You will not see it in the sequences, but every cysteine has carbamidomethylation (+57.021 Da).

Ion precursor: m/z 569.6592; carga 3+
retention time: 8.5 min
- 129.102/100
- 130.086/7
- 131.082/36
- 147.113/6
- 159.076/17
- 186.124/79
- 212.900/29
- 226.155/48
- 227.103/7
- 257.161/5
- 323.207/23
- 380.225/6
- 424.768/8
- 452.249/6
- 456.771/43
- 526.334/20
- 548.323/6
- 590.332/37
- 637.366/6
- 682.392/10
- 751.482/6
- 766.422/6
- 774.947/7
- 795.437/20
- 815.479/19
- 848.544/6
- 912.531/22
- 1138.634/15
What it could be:
- SAGKPKPEPPKPAM[Oxidation]KK 0.90
Chemical formula: C76H131N21O21S; Error: +0.5 ppm; Protein: Uncharacterized protein (DPMN_130614, A0A9D4HBB2); Protein positions: 145-160; Organism: Dreissena polymorpha; Measured neutral mass: 1705.956 Da
Explained peaks:
- 129.102/100 = y(1)-H2O
- 130.086/7 = y(1)-NH3
- 131.082/36 = a(2)
- 147.113/6 = y(1)
- 159.076/17 = b(2)
- 186.124/79 = int GK
- 212.900/29 = none
- 226.155/48 = int KP
- 227.103/7 = int PE
- 257.161/5 = int AGK
- 323.207/23 = int PKP
- 380.225/6 = none
- 424.768/8 = y(8)-CH4SO++
- 452.249/6 = int PKPE
- 456.771/43 = y(8)++
- 526.334/20 = y(5)-CH4SO
- 548.323/6 = precursor-CH4SO+++
- 590.332/37 = y(5)
- 637.366/6 = none
- 682.392/10 = y(12)++
- 751.482/6 = y(7)-CH4SO
- 766.422/6 = none
- 774.947/7 = y(14)++
- 795.437/20 = b(8)
- 815.479/19 = y(7)
- 848.544/6 = none
- 912.531/22 = y(8)
- 1138.634/15 = y(10)

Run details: The sample analysed here came from Dreissena polymorpha. Proteins were digested with trypsin. The instrument was Q Exactive.